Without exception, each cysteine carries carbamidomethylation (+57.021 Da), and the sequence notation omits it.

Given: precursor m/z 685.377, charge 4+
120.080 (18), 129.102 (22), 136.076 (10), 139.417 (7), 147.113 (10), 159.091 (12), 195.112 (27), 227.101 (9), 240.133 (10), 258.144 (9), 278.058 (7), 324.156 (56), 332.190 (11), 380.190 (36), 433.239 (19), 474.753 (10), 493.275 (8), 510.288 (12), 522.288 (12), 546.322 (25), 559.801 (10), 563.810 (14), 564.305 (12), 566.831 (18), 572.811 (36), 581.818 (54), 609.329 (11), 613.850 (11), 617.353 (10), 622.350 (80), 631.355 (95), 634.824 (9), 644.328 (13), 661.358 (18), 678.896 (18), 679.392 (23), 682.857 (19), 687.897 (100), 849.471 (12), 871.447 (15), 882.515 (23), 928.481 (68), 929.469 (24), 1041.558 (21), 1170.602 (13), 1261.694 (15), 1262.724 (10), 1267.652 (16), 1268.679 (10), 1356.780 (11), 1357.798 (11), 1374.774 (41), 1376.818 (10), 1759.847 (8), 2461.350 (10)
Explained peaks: 147.113 y1 +K, 332.190 y3 +GQ, 433.239 y4 +T, 546.322 y5 +L, 661.358 y6 +D, 871.447 y8 +N[Ammonia-loss]L, 928.481 y9 +G, 1041.558 y10 +L, 1170.602 y11 +E, 1267.652 y12 +P, 682.857 y13^2+ +P, 380.190 b3 +ELH, 493.275 b4 +I, 474.753 b8^2+, 581.818 b10^2+ +LT, 1261.694 b11 +V, 631.355 b11^2+, 1374.774 b12 +L, 687.897 b12^2+, 849.471 b15^2+ +PPE, 129.102 y1-H2O, 258.144 y2-NH3, 644.328 y6-NH3, 522.288 b9-H2O^2+, 572.811 b10-H2O^2+, 622.350 b11-H2O^2+, 1356.780 b12-H2O, 678.896 b12-H2O^2+, 679.392 b12-NH3^2+, 195.112 internal PP, 227.101 internal PE, 324.156 internal PPE
Rank 1: ELHIQGNRLTVLPPELGN[Ammonia-loss]LDLTGQK, 70%

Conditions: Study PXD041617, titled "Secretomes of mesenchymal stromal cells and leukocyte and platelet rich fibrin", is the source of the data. The origin of the sample is Homo sapiens. Conditions of this sample: material: L-PRF conditioned medium; extract: conditioned medium, 3 kDa ultrafiltration. The digestion used trypsin. Spectra from LTQ Orbitrap Elite, fragmentation method HCD.